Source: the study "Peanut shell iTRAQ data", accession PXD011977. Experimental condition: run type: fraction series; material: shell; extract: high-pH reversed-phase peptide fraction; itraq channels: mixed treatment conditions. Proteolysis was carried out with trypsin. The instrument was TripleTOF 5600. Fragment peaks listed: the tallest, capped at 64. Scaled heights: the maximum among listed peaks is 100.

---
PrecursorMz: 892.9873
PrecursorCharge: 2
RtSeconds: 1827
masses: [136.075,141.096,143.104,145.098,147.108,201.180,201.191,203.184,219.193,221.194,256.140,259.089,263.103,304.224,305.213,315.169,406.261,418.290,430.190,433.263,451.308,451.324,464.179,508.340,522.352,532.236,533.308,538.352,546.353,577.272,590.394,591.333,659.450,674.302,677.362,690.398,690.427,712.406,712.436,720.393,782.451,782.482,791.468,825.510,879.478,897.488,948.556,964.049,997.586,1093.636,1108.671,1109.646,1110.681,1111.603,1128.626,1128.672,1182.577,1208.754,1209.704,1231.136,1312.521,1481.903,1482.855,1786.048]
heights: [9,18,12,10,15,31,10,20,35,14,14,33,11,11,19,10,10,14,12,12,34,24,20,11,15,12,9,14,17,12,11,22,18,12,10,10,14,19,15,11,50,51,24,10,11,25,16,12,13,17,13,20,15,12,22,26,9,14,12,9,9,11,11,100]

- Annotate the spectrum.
  Y immonium 136.075
b2 263.103
cleaved tag 305.213
y1 451.324
b4 464.179
y2 522.352
b5 577.272
y4 782.482
y5-H2O 879.478
y5 897.488
y7 1109.646

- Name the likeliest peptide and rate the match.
  1) FDSNIVLVDPYAK[+304.2054] (99%)

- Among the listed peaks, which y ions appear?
  y1, y2, y4, y5 and y7.